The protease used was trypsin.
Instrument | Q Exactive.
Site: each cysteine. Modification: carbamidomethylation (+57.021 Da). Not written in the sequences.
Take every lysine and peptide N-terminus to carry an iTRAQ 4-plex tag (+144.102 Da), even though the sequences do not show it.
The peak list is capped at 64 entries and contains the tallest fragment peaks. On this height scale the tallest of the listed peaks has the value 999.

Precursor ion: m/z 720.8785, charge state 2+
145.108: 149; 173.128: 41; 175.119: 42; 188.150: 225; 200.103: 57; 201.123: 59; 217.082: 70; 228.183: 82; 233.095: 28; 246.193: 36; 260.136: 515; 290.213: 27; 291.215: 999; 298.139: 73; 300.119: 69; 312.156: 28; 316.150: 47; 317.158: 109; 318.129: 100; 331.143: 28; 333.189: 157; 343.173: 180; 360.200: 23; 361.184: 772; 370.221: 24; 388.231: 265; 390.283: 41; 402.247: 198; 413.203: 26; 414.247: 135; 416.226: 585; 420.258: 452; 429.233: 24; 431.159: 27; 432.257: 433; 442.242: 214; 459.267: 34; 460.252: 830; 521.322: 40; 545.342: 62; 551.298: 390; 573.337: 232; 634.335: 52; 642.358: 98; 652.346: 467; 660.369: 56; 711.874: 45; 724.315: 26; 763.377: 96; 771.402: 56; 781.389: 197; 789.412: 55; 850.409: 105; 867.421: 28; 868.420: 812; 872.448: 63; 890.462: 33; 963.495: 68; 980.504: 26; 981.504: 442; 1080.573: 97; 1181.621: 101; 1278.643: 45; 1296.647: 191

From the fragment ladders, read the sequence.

Precursor m/z 720.8785, charge 2+, neutral mass 1439.742 Da.

Starting from water plus a proton (19.018), the y series reads from the C-terminus:
y1 291.215: +272.197 = K(+144.10)
y2 420.258: +129.043 = E
y3 551.298: +131.040 = M
y4 652.346: +101.048 = T
y5 781.389: +129.043 = E
y6 868.420: +87.031 = S
y7 981.504: +113.084 = L/I
y8 1080.573: +99.069 = V
y9 1181.621: +101.048 = T
Last y -> MH+ (whole peptide): 259.13 = D with the terminal +144.10

Starting from a proton (1.007), the b series reads from the N-terminus:
b1 260.136: +259.129 = D with the terminal +144.10
b2 361.184: +101.048 = T
b3 460.252: +99.068 = V
b4 573.337: +113.085 = L/I
b5 660.369: +87.032 = S
b6 789.412: +129.043 = E
b7 890.462: +101.050 = T
Gap between the last b ion and the whole peptide (MH+, less water): 532.28 = residues left unassigned

The matched sequence, DTVISETMEK, has a theoretical mass of 1439.742 Da. The masses do not tell L from I, so that choice is not read from the ladders.

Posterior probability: 99%
Fragment annotation: 291.22 = y1; 420.26 = y2; 551.30 = y3; 652.35 = y4; 781.39 = y5; 868.42 = y6; 981.50 = y7; 1080.57 = y8; 1181.62 = y9; 260.14 = b1; 361.18 = b2; 460.25 = b3; 573.34 = b4; 660.37 = b5; 789.41 = b6; 890.46 = b7; 402.25 = y2-H2O; 634.34 = y4-H2O; 763.38 = y5-H2O; 850.41 = y6-H2O; 963.50 = y7-H2O; 343.17 = b2-H2O; 442.24 = b3-H2O; 642.36 = b5-H2O; 771.40 = b6-H2O; 872.45 = b7-H2O; 333.19 = a2; 432.26 = a3; 545.34 = a4; 711.87 = prec-H2O 2+; 173.13 = internal TV-CO; 201.12 = internal TV; 217.08 = internal SE; 233.10 = internal TM; 300.12 = internal SET-H2O; 318.13 = internal SET; 429.23 = internal VISE; 145.11 = tag ion